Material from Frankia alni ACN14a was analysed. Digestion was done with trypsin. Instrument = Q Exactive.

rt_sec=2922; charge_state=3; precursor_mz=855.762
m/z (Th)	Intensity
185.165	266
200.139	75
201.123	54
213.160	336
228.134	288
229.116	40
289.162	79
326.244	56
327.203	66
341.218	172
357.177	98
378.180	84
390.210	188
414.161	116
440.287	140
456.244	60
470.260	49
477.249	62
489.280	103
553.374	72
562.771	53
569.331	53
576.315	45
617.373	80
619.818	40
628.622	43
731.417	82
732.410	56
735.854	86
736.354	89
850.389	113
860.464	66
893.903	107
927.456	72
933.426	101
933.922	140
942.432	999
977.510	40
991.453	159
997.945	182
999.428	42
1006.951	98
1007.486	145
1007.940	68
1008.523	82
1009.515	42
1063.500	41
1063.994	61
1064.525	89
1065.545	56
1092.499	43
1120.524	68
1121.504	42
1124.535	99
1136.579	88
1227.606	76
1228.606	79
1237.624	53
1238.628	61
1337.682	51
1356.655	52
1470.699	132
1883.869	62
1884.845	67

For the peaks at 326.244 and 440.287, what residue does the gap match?
A difference of 114.043 is observed; it matches asparagine (N), residue mass 114.043.

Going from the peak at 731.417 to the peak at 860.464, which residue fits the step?
The step is 129.047; glutamate (E) has residue mass 129.043 and matches it.

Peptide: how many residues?
The peptide has 25 residues.

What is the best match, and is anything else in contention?
VIINLEPSGGDGGGYEFENKVTGGR
Chance of being right: 90%

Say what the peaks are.
185.165,a2
200.139,int. IN-CO
201.123,int. VT
213.160,b2
228.134,int. IN
289.162,y3
326.244,b3
341.218,int. IIN
357.177,int. NLE
390.210,y4
414.161,int. PSGGD
440.287,b4
470.260,int. INLE
489.280,y5
553.374,b5
617.373,y6
731.417,y7
735.854,y14 2+
736.354,y14 2+ iso1
850.389,y17 2+
860.464,y8
893.903,y18 2+
933.426,y19-H2O 2+
933.922,y19-NH3 2+
942.432,y19 2+
997.945,y20-H2O 2+
1006.951,y20 2+
1063.500,y21 2+
1063.994,y21 2+ iso1
1120.524,y22 2+
1136.579,y10
1356.655,y12
1470.699,y14
1883.869,y19

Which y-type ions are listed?
y3, y4, y5, y6, y7, y8, y10, y12, y14, y17, y18, y19, y20, y21 and y22.